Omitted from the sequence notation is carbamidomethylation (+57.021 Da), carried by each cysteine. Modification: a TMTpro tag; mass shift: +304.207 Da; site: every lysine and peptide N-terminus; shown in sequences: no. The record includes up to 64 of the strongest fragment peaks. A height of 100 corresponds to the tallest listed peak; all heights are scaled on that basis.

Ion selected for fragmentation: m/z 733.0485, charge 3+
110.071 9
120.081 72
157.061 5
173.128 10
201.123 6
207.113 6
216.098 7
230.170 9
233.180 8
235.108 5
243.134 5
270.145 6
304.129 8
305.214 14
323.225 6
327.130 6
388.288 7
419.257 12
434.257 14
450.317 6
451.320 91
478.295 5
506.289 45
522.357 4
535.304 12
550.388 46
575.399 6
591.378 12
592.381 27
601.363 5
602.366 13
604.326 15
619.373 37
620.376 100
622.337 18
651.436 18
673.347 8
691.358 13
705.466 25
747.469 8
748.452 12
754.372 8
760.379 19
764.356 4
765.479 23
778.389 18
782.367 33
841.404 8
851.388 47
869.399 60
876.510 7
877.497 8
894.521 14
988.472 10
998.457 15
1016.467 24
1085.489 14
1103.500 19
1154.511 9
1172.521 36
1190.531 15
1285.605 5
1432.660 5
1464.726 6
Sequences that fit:
#1 ETSCSFSSLENTVK | 99%
PTMs: only the fixed ones
Chemical formula: C81[13C]14H155N19[15N]4O33S
Explained intensity: 62%
Cleavages seen: 13 of 13
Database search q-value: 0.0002
Neutral mass: 2196.124 Da
Residues the ladder does not order: none
Fragment matches:
Imm-F: 120.081
internal SL-CO: 173.128
internal SL: 201.123
internal SF-CO: 207.113
internal NT: 216.098
internal SF: 235.108
internal LE: 243.134
intact tag: 305.214
b1: 434.257
y1: 451.320
b2: 535.304
y2: 550.388
b3-H2O: 604.326
b3: 622.337
y3: 651.436
y4-H2O: 747.469
y4-NH3: 748.452
a4: 754.372
b4-H2O: 764.356
y4: 765.479
b4: 782.367
a5: 841.404
b5-H2O: 851.388
b5: 869.399
y5-H2O: 876.510
y5-NH3: 877.497
y5: 894.521
a6: 988.472
b6-H2O: 998.457
b6: 1016.467
b7-H2O: 1085.489
b7: 1103.500
b8-H2O: 1172.521
b8: 1190.531
b9-H2O: 1285.605
b10: 1432.660

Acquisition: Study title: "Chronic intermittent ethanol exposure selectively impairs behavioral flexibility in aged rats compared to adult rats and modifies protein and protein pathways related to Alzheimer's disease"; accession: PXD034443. Organism: Rattus norvegicus. Sample conditions: material: hippocampus; time: aged (70 weeks old at start); tmt mix: ethanol gavage and water gavage rats; fraction: 22. enzyme=trypsin. Note that the instrument was Q Exactive HF.